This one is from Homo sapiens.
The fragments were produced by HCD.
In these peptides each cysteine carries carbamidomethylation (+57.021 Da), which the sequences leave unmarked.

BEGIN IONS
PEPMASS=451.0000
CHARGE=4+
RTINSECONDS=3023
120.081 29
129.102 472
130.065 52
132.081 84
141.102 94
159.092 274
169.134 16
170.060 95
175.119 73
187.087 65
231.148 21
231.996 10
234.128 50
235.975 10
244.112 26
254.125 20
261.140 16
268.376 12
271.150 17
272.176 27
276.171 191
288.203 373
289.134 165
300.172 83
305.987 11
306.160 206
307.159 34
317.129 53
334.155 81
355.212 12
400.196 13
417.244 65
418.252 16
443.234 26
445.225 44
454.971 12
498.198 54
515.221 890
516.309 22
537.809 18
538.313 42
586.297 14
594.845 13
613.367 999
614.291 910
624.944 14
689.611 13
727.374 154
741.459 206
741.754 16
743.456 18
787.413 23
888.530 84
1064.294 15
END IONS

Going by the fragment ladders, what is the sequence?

Neutral mass 1799.971 Da (precursor m/z 451.0000, 4+).

y ladder, read from the C-terminal end, beginning with water plus a proton (19.018):
y1 175.119: +156.101 = R
y2 288.203: +113.084 = L/I
y3 417.244: +129.041 = E
y4 516.309: +99.065 = V
y5 613.367: +97.058 = P
y6 741.459: +128.092 = K
y7 888.530: +147.071 = F
Gap between the last y ion and the whole peptide (MH+): 912.45 = an unread stretch

The b ladder begins at 1.007 (a proton) and is read from the N-terminus:
b2 271.150: +270.143 = tentatively N + R, order unknown
b3 400.196: +129.046 = E
b4 515.221: +115.025 = D
b5 614.291: +99.070 = V
b6 727.374: +113.083 = L/I

The complement of y 888.530 lies 186.08 from b 727.374: W

Partial sequence: <270.143>EDVLWFKPVELR. L is written for L/I.

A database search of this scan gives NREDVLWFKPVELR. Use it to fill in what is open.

The gap of 270.143 is NR, calculated 270.144.
Calculated mass 1799.968 Da; observed 1799.971 Da.

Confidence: very strong
Interpreted peaks:
613.367 y5
614.291 b5
515.221 b4
288.203 y2
159.092 immonium W
741.459 y6
306.160 int WF-CO
276.171 int FK
727.374 b6
888.530 y7
300.172 int LW
334.155 int WF
175.119 y1
417.244 y3
498.198 b4-NH3
120.081 immonium F
272.176 int LW-CO
516.309 y4
254.125 b2-NH3
537.809 y8++
271.150 b2
586.297 b9-NH3++
400.196 b3